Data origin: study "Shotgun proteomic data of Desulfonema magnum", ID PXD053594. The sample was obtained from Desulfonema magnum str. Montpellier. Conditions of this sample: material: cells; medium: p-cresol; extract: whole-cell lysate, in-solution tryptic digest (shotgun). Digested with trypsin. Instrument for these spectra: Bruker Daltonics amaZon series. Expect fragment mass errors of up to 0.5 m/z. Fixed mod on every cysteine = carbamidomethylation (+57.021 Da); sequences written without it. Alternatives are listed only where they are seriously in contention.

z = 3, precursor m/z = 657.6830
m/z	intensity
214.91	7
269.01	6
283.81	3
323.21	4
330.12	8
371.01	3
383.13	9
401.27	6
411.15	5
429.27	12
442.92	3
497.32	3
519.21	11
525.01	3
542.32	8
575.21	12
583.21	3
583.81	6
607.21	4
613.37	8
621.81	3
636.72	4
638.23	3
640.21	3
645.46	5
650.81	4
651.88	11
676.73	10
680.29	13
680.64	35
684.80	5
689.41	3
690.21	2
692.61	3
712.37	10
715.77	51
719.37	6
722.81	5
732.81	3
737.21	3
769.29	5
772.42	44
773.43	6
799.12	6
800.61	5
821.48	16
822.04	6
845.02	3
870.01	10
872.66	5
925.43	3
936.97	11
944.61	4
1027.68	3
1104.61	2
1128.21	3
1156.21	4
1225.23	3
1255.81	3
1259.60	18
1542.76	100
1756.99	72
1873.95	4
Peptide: VDDVIAVEIEDKPGCLAK [0.99]
Modifications: only the fixed ones; Molecular formula: C85H143N21O30S; Error: +12.2 ppm; Share of listed intensity explained: 58%; Protein: ACT domain-containing protein (dnm_025920, A0A975BJN9); Residues: 69-86; Protein's organism: Desulfonema magnum; Observed mass: 1970.027 Da; Stretches of unproven order: E8-K12, P13-K18
Annotated peaks: {"645.46": "y6", "323.21": "y6 2+", "1259.60": "y11", "680.29": "y12 2+", "715.77": "y13 2+", "1542.76": "y14", "821.48": "y15 2+", "1756.99": "y16", "936.97": "y17 2+", "330.12": "b3", "429.27": "b4", "613.37": "b6", "870.01": "y16-H2O 2+", "411.15": "b4-H2O", "401.27": "a4", "542.32": "b5 or b10 2+", "712.37": "b7 or b13 2+", "651.88": "precursor-H2O 3+"}